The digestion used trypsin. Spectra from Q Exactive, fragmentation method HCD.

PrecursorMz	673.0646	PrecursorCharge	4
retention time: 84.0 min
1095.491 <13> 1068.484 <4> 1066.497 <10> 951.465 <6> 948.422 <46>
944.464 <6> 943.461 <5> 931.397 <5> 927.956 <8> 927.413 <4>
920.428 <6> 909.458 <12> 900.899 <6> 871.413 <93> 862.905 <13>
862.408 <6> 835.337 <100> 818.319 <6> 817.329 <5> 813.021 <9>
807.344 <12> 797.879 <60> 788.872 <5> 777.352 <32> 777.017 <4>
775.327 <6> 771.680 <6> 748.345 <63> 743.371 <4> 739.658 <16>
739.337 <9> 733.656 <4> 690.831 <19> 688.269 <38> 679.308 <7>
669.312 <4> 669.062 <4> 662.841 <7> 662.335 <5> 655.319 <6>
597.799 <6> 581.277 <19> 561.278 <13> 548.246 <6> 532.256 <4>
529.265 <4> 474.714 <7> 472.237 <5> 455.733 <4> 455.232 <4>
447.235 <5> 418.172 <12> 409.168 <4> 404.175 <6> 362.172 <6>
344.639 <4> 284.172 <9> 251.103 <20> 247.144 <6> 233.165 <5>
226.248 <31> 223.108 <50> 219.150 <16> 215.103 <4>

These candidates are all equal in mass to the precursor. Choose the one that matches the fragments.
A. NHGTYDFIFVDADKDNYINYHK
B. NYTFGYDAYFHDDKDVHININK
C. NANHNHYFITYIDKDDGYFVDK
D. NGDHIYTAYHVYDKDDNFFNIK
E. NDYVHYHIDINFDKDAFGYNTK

Answer: A
Ion matches (b and y): 22 for A, 0 for B, 2 for C, 1 for D and 0 for E.

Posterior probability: 99%
Identified fragments: y2 = 284.172, y3 = 447.235, y4 = 561.278, y7 = 951.465, y8 = 1066.497, y9^2 = 597.799, y10^2 = 655.319, y11^2 = 690.831, y12^2 = 748.345, y13^2 = 797.879, y13^3 = 532.256, y14^2 = 871.413, y14^3 = 581.277, y15^2 = 927.956, b6 = 688.269, b6^2 = 344.639, b7 = 835.337, b7^2 = 418.172, b8 = 948.422, b8^2 = 474.714, b9 = 1095.491, b9^2 = 548.246, y13-18^2 = 788.872, y14-18^2 = 862.408, y14-17^2 = 862.905, b7-18 = 817.329, b7-18^2 = 409.168, b8-17 = 931.397, a7 = 807.344, a8 = 920.428, internal VD = 215.103, internal FV-28 = 219.150, internal FV = 247.144, internal FVD = 362.172